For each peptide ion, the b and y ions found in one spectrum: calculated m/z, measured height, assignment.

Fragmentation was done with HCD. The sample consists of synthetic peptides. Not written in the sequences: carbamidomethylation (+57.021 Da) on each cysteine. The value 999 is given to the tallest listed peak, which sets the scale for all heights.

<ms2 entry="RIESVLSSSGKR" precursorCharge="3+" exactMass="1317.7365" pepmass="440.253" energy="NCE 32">
<mz>785.45 734.42 698.42 621.33 585.34 534.30 486.27 447.27 399.24 393.23 367.71 360.24 311.17 303.21 267.65 224.14 175.12</mz>
<int>40 210 220 919 999 390 450 230 70 20 40 100 90 10 70 40 120</int>
<annotation>"b7+" "y7+" "b6+" "y6+" "b5+" "y5+" "b4+" "y4+" "b3+" "b7++" "y7++" "y3+" "y6++" "y2+" "y5++" "y4++" "y1+"</annotation>
</ms2>

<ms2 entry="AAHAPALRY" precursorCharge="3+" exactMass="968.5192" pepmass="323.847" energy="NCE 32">
<mz>690.39 619.36 522.30 519.27 451.27 448.23 414.23 351.18 338.18 310.18 280.14 224.62 182.08 176.09 143.08</mz>
<int>290 420 380 40 559 60 20 350 270 30 999 30 30 20 20</int>
<annotation>"y6+" "y5+" "y4+" "b6+" "y3+" "b5+" "y7++" "b4+" "y2+" "y5++" "b3+" "b5++" "y1+" "b4++" "b2+"</annotation>
</ms2>

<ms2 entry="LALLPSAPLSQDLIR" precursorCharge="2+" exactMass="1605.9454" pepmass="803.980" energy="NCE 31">
<mz>1422.83 1309.75 1196.66 1099.61 1012.58 941.54 844.49 731.40 655.38 644.37 598.84 516.31 506.79 471.27 411.30 401.29 298.21 185.13 175.12</mz>
<int>10 40 999 80 50 280 20 30 30 10 160 10 30 50 20 40 440 230 20</int>
<annotation>"y13+" "y12+" "y11+" "y10+" "y9+" "y8+" "y7+" "y6+" "y12++" "y5+" "y11++" "y4+" "y9++" "y8++" "b4+" "y3+" "b3+" "b2+" "y1+"</annotation>
</ms2>

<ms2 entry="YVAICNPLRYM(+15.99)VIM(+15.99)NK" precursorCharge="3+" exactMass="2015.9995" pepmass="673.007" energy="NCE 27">
<mz>930.44 927.48 878.93 877.94 842.42 785.88 705.87 648.84 620.34 543.78 521.28 447.26 408.19 334.18 263.14 261.16 147.11</mz>
<int>10 60 160 999 230 430 100 120 20 20 30 10 50 190 330 40 20</int>
<annotation>"y7+" "y15++" "b14++" "y14++" "y13++" "y12++" "y11++" "y10++" "y5+" "y8++" "y4+" "b4+" "y3+" "b3+" "b2+" "y2+" "y1+"</annotation>
</ms2>

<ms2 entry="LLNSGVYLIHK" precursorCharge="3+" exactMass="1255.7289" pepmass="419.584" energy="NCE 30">
<mz>1030.57 916.53 829.49 772.47 747.40 673.40 584.34 572.33 515.79 510.34 485.27 458.77 428.25 415.25 397.26 386.74 341.22 337.21 284.17 255.67 227.18 147.11</mz>
<int>70 330 400 130 30 999 30 30 80 440 60 200 40 70 430 40 30 120 889 10 200 170</int>
<annotation>"y9+" "y8+" "y7+" "y6+" "b7+" "y5+" "b6+" "y10++" "y9++" "y4+" "b5+" "y8++" "b4+" "y7++" "y3+" "y6++" "b3+" "y5++" "y2+" "y4++" "b2+" "y1+"</annotation>
</ms2>

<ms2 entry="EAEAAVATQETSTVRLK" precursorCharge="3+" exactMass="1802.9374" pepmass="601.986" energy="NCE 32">
<mz>1233.68 1162.64 1061.59 933.54 837.95 804.49 802.44 737.91 703.45 702.40 666.88 642.31 617.34 616.41 581.82 531.30 515.37 472.20 416.30 402.75 401.17 330.13 260.20 201.09 147.11</mz>
<int>210 230 230 490 20 500 190 390 330 579 749 20 999 130 470 130 70 50 160 30 30 90 60 549 110</int>
<annotation>"y11+" "y10+" "y9+" "y8+" "y16++" "y7+" "y15++" "y14++" "y6+" "y13++" "y12++" "b7+" "y11++" "y5+" "y10++" "y9++" "y4+" "b5+" "y3+" "y7++" "b4+" "b3+" "y2+" "b2+" "y1+"</annotation>
</ms2>

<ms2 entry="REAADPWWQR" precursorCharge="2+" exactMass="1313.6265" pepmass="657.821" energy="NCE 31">
<mz>1158.53 1140.52 1029.49 1012.46 826.38 772.39 640.30 543.25 428.23 286.15 175.12</mz>
<int>24 24 24 37 61 987 12 999 12 37 85</int>
<annotation>"y9+" "b9+" "y8+" "b8+" "b7+" "y5+" "b6+" "b5+" "b4+" "b2+" "y1+"</annotation>
</ms2>

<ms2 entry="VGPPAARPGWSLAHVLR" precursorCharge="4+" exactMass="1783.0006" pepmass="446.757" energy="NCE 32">
<mz>1135.64 795.48 765.94 717.41 708.45 681.89 595.37 568.32 562.32 543.31 524.33 510.96 478.61 454.93 398.25 387.27 354.73 298.19 288.20 262.67 175.12 157.10</mz>
<int>20 20 999 280 30 110 110 30 10 130 140 779 70 20 20 120 10 50 50 110 70 70</int>
<annotation>"y10+" "y7+" "y14++" "y13++" "y6+" "y12++" "y5+" "y10++" "y16+++" "y15+++" "y4+" "y14+++" "y13+++" "y12+++" "y7++" "y3+" "y6++" "y5++" "y2+" "y4++" "y1+" "b2+"</annotation>
</ms2>

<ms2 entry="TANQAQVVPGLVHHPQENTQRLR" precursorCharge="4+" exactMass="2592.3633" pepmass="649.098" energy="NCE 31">
<mz>1141.61 1090.10 1054.58 990.55 941.01 891.48 842.95 814.44 757.90 713.36 708.37 639.84 627.68 614.29 594.66 571.31 562.30 543.30 505.60 486.23 472.58 415.19 394.23 287.14 175.12 173.09</mz>
<int>20 20 30 90 150 999 80 30 70 30 180 150 140 30 779 180 40 10 10 50 30 60 20 50 30 90</int>
<annotation>"y9+" "y19++" "y18++" "y17++" "y16++" "y15++" "y14++" "y13++" "y12++" "b7+" "y11++" "y10++" "y16+++" "b6+" "y15+++" "y9++" "y14+++" "y13+++" "y12+++" "b5+" "y11+++" "b4+" "y6++" "b3+" "y1+" "b2+"</annotation>
</ms2>

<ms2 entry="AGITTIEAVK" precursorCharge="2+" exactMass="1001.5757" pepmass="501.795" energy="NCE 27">
<mz>931.55 874.52 761.44 660.39 559.34 446.26 444.25 437.77 381.22 343.20 317.22 246.18 242.15 147.11 129.07</mz>
<int>80 50 999 390 130 70 10 40 40 90 40 20 110 50 30</int>
<annotation>"y9+" "y8+" "y7+" "y6+" "y5+" "y4+" "b5+" "y8++" "y7++" "b4+" "y3+" "y2+" "b3+" "y1+" "b2+"</annotation>
</ms2>

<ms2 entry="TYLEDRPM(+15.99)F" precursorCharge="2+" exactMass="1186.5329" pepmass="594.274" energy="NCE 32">
<mz>1086.49 923.43 810.35 778.37 681.30 566.28 462.22 410.17 378.20 265.12 166.09</mz>
<int>40 999 599 30 280 70 20 70 40 460 20</int>
<annotation>"y8+" "y7+" "y6+" "b6+" "y5+" "y4+" "y7++" "y3+" "b3+" "b2+" "y1+"</annotation>
</ms2>

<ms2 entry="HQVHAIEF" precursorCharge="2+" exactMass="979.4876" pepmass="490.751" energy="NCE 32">
<mz>686.37 573.29 502.25 408.21 365.19 343.69 295.13 287.15 266.12 251.63 166.09</mz>
<int>279 999 323 323 294 235 118 793 206 632 999</int>
<annotation>"b6+" "b5+" "b4+" "y3+" "b3+" "b6++" "y2+" "b5++" "b2+" "b4++" "y1+"</annotation>
</ms2>